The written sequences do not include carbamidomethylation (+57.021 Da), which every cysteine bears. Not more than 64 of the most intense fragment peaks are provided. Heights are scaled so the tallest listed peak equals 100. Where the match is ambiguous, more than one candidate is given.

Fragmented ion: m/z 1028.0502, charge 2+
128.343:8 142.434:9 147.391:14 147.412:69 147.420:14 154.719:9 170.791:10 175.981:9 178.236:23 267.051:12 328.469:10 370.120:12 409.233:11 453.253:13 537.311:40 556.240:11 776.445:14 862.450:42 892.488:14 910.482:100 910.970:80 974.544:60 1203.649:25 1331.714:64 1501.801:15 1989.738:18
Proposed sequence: GTLPGGAGLGAGATPTPAAPPAPR
Probability: 90%
Modified residues: none
Formula: C90H147N27O28
Theoretical neutral mass: 2054.0909 Da
Precursor error: -2.5 ppm
Share of listed intensity explained: 33%
From protein: Bromodomain-containing protein 3-like isoform X1 (LOC113492571, A0A7E5VCA0)
Species: Trichoplusia ni
Precursor neutral mass: 2054.086 Da
Order not fixed by the main ion series: G1-L3, P4-A7, G8-L9, G10-A11, G12-T14, P15-T16, P17-A19, P20-R24
Ions assigned: y5 = 537.311 | y8 = 776.445 | y21++ = 892.488 | y10 = 974.544 | y13 = 1203.649 | y15 = 1331.714 | y17 = 1501.801

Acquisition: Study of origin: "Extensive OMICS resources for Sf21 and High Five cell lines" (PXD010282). The study's record names Spodoptera frugiperda and Trichoplusia ni. The sample: strain: High Five; material: cells; extract: tryptic peptides, high pH reversed-phase prefractionated; method: MaxQuant Andromeda peak list, HCD FTMS. Cleaved with trypsin. Peaks come from MaxQuant's processed lists, in which most multiply charged fragments are given as 1+.